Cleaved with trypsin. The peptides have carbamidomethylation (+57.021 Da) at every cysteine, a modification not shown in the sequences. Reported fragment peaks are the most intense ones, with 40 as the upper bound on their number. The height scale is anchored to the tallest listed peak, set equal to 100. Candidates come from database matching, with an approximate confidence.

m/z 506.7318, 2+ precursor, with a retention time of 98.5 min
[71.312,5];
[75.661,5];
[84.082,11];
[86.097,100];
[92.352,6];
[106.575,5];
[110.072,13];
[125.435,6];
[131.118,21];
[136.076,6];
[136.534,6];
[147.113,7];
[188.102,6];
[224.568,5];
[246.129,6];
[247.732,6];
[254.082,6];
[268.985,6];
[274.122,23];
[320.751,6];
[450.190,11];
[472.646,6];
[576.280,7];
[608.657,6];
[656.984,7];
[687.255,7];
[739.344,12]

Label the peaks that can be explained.
147.113 y1, 576.280 y4, 739.344 y5, 450.190 y6^2+, 274.122 b2, 246.129 a2, 84.082 imm(K-NH3), 86.097 imm(L/I), 110.072 imm(H), 136.076 imm(Y)

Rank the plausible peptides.
1) ICYYEHK (95%)

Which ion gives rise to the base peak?
At m/z 86.097: imm(L/I), corresponding to the immonium ion of leucine or isoleucine.

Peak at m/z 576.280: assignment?
Ion y4 is the peak at m/z 576.280: the last 4 residues (YEHK), charge 1+.

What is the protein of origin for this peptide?
Sodium:calcium antiporter (HGK51_00605, A0ABD7CBC3, Helicobacter pylori), residues 96 to 102 (shared; other genes: 12).